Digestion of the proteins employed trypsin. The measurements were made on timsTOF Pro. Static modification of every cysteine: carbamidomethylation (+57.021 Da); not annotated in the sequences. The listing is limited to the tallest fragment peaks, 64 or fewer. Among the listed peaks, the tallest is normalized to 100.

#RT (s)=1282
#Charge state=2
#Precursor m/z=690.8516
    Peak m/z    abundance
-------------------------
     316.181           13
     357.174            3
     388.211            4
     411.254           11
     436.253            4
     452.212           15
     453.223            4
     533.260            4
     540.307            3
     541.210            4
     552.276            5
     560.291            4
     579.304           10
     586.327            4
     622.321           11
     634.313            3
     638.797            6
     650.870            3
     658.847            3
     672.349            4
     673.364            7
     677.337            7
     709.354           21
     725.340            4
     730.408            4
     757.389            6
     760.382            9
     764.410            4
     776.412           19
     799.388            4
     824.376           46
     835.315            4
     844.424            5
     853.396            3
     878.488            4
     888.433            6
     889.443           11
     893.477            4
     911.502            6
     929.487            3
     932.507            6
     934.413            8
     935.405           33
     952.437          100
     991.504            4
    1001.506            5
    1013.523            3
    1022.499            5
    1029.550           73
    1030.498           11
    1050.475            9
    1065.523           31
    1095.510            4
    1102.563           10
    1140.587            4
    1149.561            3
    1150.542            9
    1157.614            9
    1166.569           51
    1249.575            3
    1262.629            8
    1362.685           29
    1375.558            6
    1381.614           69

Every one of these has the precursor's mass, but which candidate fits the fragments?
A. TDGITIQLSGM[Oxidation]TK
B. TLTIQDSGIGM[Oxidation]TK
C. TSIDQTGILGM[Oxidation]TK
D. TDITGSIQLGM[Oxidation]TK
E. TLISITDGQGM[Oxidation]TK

TLTIQDSGIGM[Oxidation]TK, choice B.

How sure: very strong, 99%
Assignments: 316.181: b3; 357.174: int. IQD; 411.254: b4-H2O; 452.212: y4; 533.260: y10++; 540.307: b5-NH3; 622.321: y6; 658.847: precursor-CH4SO++; 672.349: b6; 709.354: y7; 760.382: y8-CH4SO; 799.388: b8-NH3; 824.376: y8; 888.433: y9-CH4SO; 929.487: b9; 934.413: y9-H2O; 935.405: y9-NH3; 952.437: y9; 1065.523: y10; 1102.563: y11-CH4SO; 1149.561: y11-NH3; 1166.569: y11; 1262.629: y12-NH3